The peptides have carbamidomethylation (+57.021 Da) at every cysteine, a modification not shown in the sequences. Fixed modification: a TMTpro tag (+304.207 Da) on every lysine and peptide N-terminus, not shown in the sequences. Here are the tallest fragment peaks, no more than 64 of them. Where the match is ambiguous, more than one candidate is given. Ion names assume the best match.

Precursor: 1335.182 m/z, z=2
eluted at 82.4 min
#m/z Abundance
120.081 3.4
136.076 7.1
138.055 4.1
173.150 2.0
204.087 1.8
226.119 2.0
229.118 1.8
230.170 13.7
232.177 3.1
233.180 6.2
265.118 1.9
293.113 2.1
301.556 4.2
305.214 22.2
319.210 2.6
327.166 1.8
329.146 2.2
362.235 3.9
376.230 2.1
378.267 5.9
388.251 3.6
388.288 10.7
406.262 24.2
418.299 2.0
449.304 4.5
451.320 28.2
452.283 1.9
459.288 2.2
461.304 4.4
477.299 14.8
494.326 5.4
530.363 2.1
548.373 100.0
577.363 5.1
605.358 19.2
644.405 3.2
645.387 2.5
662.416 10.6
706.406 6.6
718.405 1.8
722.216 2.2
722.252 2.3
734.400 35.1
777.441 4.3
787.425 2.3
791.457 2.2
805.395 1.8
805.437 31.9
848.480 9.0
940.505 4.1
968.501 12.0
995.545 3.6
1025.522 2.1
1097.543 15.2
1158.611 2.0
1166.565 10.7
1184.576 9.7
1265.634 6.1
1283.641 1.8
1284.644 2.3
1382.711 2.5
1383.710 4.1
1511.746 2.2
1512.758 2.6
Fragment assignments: 548.373 (y(2)) | 734.400 (b(4)) | 805.437 (b(5)) | 451.320 (y(1)) | 406.262 (b(1)) | 305.214 (tag ion) | 605.358 (b(3)) | 1097.543 (b(7)) | 477.299 (b(2)) | 968.501 (b(6)) | 1166.565 (b(8)-H2O) | 662.416 (y(3)) | 1184.576 (b(8)) | 848.480 (y(5)) | 136.076 (imm. Y) | 706.406 (a(4)) | 1265.634 (b(9)-H2O) | 378.267 (a(1)) | 577.363 (a(3)) | 449.304 (a(2)) | 777.441 (a(5)) | 940.505 (a(6)) | 1383.710 (b(10) isotope) | 995.545 (y(6)) | 120.081 (imm. F) | 644.405 (y(3)-H2O) | 1512.758 (b(11) isotope) | 1382.711 (b(10)) | 645.387 (y(3)-NH3) | 787.425 (b(5)-H2O) | 1284.644 (b(9) isotope) | 1511.746 (b(11)) | 459.288 (b(2)-H2O) | 329.146 (int(AQE)) | 791.457 (y(4)) | 293.113 (int(YE)) | 530.363 (y(2)-H2O) | 1158.611 (y(7)) | 265.118 (int(YE-CO)) | 229.118 (int(VE)) | 1283.641 (b(9))
Suggested sequence: TAQEAYESVVEYFGENPK (prob. 0.99)
Modified residues: only the fixed ones
Chemical formula: C108[13C]14H183N23[15N]4O39
Theoretical neutral mass: 2668.3518 Da
Explained intensity: 83%
Precursor neutral mass: 2668.349 Da
Residues the ladder does not order: none

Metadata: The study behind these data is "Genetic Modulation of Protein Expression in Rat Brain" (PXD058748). The sample was taken from Rattus norvegicus. The sample: material: whole brain. Enzyme used for proteolysis: trypsin. Setup: Orbitrap Fusion, HCD.